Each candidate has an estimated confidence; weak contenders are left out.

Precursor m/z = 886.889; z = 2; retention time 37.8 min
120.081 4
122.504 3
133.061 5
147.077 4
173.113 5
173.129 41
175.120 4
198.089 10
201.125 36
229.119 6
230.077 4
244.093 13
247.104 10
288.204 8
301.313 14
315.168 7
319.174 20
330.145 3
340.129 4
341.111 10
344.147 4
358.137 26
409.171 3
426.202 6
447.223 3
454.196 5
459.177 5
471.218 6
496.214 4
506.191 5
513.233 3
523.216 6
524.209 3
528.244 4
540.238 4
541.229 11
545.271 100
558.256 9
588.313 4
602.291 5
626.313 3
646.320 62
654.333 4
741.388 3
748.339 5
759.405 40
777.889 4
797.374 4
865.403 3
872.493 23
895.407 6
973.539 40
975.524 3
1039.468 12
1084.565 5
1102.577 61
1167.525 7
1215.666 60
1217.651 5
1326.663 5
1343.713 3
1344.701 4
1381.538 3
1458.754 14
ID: DLDDFQGSFC(cam)GQDLR
Posterior probability: 0.90
Modified residues: carbamidomethylation on C10
Theoretical neutral mass: 1771.7472 Da
From protein: Chitinase-3-like protein 1 (CHI3L1, P36222)
Position in protein: 355-369
Protein's organism: Homo sapiens
Residues whose order the peaks leave open: D1-L2, G7-S8, G11-D13
Explained peaks:
120.081 4 imm. F
122.504 3 unknown
133.061 5 unknown
147.077 4 unknown
173.113 5 unknown
173.129 41 unknown
175.120 4 y1
198.089 10 unknown
201.125 36 a2
229.119 6 b2
230.077 4 unknown
244.093 13 unknown
247.104 10 unknown
288.204 8 y2
301.313 14 unknown
315.168 7 unknown
319.174 20 unknown
330.145 3 unknown
340.129 4 unknown
341.111 10 unknown
344.147 4 b3
358.137 26 unknown
409.171 3 unknown
426.202 6 unknown
447.223 3 unknown
454.196 5 unknown
459.177 5 b4
471.218 6 unknown
496.214 4 unknown
506.191 5 unknown
513.233 3 unknown
523.216 6 unknown
524.209 3 unknown
528.244 4 unknown
540.238 4 unknown
541.229 11 unknown
545.271 100 unknown
558.256 9 unknown
588.313 4 y5
602.291 5 unknown
626.313 3 unknown
646.320 62 unknown
654.333 4 unknown
741.388 3 unknown
748.339 5 y6
759.405 40 unknown
777.889 4 unknown
797.374 4 unknown
865.403 3 unknown
872.493 23 unknown
895.407 6 y7
973.539 40 unknown
975.524 3 unknown
1039.468 12 y9
1084.565 5 unknown
1102.577 61 unknown
1167.525 7 y10
1215.666 60 unknown
1217.651 5 unknown
1326.663 5 unknown
1343.713 3 unknown
1344.701 4 unknown
1381.538 3 unknown
1458.754 14 unknown

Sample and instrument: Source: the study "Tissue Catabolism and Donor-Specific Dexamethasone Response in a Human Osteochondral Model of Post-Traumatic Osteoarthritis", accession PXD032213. This sample is of Homo sapiens origin. An ex vivo human osteochondral explant model of post-traumatic osteoarthritis was used to study how injury plus inflammatory cytokines, with or without dexamethasone, affect cartilage and bone catabolism, and to find biomarkers of disease and drug response. Explants from several donors were left untreated, given dexamethasone, injured and exposed to TNF-alpha/IL-6/sIL-6R, or injured plus cytokines plus dexamethasone for 21 days. Pooled culture medium and cartilage tissue were analysed by label-free proteomics. The sample: material: explant culture medium; clinical group: normal (Collins grade 0-1); treatment: no treatment; time: pooled medium days 3-21; medium: low-glucose phenol red-free DMEM. The proteins underwent trypsin digestion. Peptides were fragmented with HCD and the spectra were recorded on Q Exactive HF-X.